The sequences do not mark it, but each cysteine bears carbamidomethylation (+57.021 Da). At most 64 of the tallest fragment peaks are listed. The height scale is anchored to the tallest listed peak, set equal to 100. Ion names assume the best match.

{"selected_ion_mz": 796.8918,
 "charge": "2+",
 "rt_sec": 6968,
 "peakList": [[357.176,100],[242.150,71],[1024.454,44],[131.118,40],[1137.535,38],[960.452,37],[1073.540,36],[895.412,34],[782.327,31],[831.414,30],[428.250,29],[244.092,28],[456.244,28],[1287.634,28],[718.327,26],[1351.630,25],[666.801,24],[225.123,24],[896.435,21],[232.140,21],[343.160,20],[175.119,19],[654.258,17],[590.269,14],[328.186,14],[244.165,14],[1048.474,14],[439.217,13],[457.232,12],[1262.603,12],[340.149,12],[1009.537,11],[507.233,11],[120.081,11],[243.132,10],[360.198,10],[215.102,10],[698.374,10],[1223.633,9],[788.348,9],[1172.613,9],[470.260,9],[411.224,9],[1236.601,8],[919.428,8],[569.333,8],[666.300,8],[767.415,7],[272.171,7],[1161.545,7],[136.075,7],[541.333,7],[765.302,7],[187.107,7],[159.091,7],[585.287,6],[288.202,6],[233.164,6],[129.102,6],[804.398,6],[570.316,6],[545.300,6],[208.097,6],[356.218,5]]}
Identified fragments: 175.119 y1 | 187.107 internal DV-CO | 215.102 internal DV | 225.123 b2-NH3 | 232.140 y2 | 242.150 b2 | 243.132 internal LE | 244.092 internal QD | 328.186 internal DVL | 340.149 b3-NH3 | 343.160 internal QDV | 356.218 internal LEL | 357.176 b3 | 360.198 y3 | 428.250 a4 | 439.217 b4-NH3 | 456.244 b4 | 457.232 internal DVLE | 507.233 y4 | 541.333 a5 | 569.333 b5 | 590.269 y5-CH4SO | 698.374 b6 | 718.327 y6-CH4SO | 765.302 y6-NH3 | 782.327 y6 | 831.414 y7-CH4SO | 895.412 y7 | 960.452 y8-CH4SO | 1024.454 y8 | 1073.540 y9-CH4SO | 1137.535 y9 | 1172.613 y10-CH4SO | 1236.601 y10 | 1287.634 y11-CH4SO | 1351.630 y11
Proposed peptide: LQDVLELQM[Oxidation]M[Oxidation]QGR 99%
PTMs: oxidation on M9 and oxidation on M10 | Molecular formula: C65H113N19O23S2 | Calculated monoisotopic mass: 1591.7698 Da | Intensity explained: 74% | Cleavages seen: 10 of 12

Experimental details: Source species: Phormidium sp. OSCR. Conditions of this sample: material: cell pellet; treatment: 13C-bicarbonate (2% 13C); setting: stirred photobioreactor, 16:8 h light:dark. Cleaved with trypsin. Recorded with HCD fragmentation (instrument: Q Exactive).